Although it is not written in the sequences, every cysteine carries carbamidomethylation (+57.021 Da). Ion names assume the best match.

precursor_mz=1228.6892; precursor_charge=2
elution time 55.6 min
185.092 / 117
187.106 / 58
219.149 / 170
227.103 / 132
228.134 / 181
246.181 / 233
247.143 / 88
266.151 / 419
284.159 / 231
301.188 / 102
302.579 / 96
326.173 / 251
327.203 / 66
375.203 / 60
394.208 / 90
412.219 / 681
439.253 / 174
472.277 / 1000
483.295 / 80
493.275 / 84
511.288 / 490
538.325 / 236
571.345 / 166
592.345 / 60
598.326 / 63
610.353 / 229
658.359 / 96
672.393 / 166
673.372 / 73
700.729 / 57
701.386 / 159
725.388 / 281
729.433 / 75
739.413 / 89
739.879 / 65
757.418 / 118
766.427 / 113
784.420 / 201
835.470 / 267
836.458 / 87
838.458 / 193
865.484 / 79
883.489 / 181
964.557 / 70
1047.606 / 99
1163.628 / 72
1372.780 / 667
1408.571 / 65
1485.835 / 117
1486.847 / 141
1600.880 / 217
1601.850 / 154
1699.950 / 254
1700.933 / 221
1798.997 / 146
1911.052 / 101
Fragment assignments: y2 = 246.181, y4 = 472.277, y5 = 571.345, y6 = 672.393, y9 = 1047.606, y12 = 1372.780, y14 = 1600.880, y15 = 1699.950, y16 = 1798.997, b2 = 247.143, b6 = 658.359, b7 = 757.418, b7-H2O = 739.413, a2 = 219.149, a7 = 729.433, int. VPS-H2O = 266.151, int. VPS = 284.159, int. DLP = 326.173, int. VQV = 327.203, int. PSVQ = 412.219, int. DLPL = 439.253, int. PSVQV = 511.288, int. PLDLV = 538.325, int. PSVQVV = 610.353, int. PLDLVY = 701.386
Sequences that fit:
- FVPSVQVVDLPLDLVYTVPEVK (prob. 0.99)
Modified residues: none
Formula: C117H186N24O33
Error: +1.0 ppm
Intensity explained: 64%
Cleavages seen: 10 of 21
From protein: Alveolin domain containing intermediate filament IMC7 (BN1205_052950, B9PYT6)
Location: 105-126
Protein's organism: Toxoplasma gondii
Neutral mass: 2455.364 Da
Order taken from the database: F1-V2, P3-Q6, D9-L10, P11-D13, L14-Y16, P19-E20, V21-K22

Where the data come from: Sample from Toxoplasma gondii RH. Sample details: strain: RH TIR1; material: tachyzoites grown in human foreskin fibroblasts; genotype: VMP1 auxin-inducible degron, HA-tagged; treatment: no auxin (IAA); time: 48 h post-infection; extract: anti-HA immunoprecipitate. Protein cleavage by trypsin. Spectra from Q Exactive HF, fragmentation method HCD.